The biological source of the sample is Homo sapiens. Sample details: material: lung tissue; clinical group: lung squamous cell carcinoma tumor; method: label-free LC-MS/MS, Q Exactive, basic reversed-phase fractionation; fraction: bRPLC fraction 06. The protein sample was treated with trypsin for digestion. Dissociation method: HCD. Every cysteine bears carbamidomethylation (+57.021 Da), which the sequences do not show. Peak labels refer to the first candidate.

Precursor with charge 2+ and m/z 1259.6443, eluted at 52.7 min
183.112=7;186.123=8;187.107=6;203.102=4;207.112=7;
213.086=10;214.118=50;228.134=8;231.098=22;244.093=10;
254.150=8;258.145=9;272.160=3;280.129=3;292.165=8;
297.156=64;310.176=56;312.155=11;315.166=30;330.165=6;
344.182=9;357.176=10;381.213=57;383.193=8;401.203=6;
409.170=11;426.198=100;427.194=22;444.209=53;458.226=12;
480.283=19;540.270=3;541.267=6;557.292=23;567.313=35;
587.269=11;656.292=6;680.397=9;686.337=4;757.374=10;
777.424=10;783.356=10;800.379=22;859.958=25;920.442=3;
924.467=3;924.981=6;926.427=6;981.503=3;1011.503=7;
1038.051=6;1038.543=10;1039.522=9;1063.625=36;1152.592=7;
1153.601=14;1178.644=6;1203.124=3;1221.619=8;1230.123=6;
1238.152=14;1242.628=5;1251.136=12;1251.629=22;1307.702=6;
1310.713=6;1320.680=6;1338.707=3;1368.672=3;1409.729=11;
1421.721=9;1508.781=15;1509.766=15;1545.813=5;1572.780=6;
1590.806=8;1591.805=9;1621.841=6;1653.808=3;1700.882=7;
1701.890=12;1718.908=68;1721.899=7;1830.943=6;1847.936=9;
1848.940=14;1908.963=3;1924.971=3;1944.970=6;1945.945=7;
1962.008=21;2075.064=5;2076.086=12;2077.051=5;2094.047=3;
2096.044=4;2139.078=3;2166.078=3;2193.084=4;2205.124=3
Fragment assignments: 310.176 -> y_2 | 381.213 -> y_3 | 480.283 -> y_4 | 567.313 -> y_5 | 680.397 -> y_6 | 1063.625 -> y_9 | 1178.644 -> y_10 | 1307.702 -> y_11 | 1421.721 -> y_12 | 1508.781 -> y_13 | 1621.841 -> y_14 | 1718.908 -> y_15 | 859.958 -> y_15²⁺ | 1847.936 -> y_16 | 924.467 -> y_16²⁺ | 1962.008 -> y_17 | 981.503 -> y_17²⁺ | 2075.064 -> y_18 | 1038.051 -> y_18²⁺ | 214.118 -> b_2 | 315.166 -> b_3 | 444.209 -> b_4 | 557.292 -> b_5 | 800.379 -> b_7 | 292.165 -> y_2-H2O | 1700.882 -> y_15-H2O | 1701.890 -> y_15-NH3 | 1830.943 -> y_16-NH3 | 1944.970 -> y_17-NH3 | 297.156 -> b_3-H2O | 426.198 -> b_4-H2O | 783.356 -> b_7-NH3 | 1011.503 -> b_18-NH3²⁺ | 186.123 -> a_2 | 1251.136 -> prec-NH3²⁺ | 187.107 -> internal SV | 203.102 -> internal TE-CO | 213.086 -> internal TE-H2O | 228.134 -> internal LN | 231.098 -> internal TE | 244.093 -> internal NE | 258.145 -> internal SVA | 312.155 -> internal VTE-H2O | 330.165 -> internal VTE | 344.182 -> internal TEL | 357.176 -> internal ELN | 458.226 -> internal TELN | 656.292 -> internal PLSNED | 1251.629 -> prec-NH3²⁺ iso1 | 1848.940 -> y_16 iso1
Proposed peptide: [Carbamyl]-AVTELNEPLSNEDRNLLSVAYK
Confidence: near certain, 99%
Molecular formula: C108H176N30O39 | Matched intensity: 74% | From protein: 14-3-3 protein eta (YWHAH, Q04917) | Position in protein: 29-50 | Protein's organism: Homo sapiens | Stretches of unproven order: A1-V2, R14-L16, Y21-K22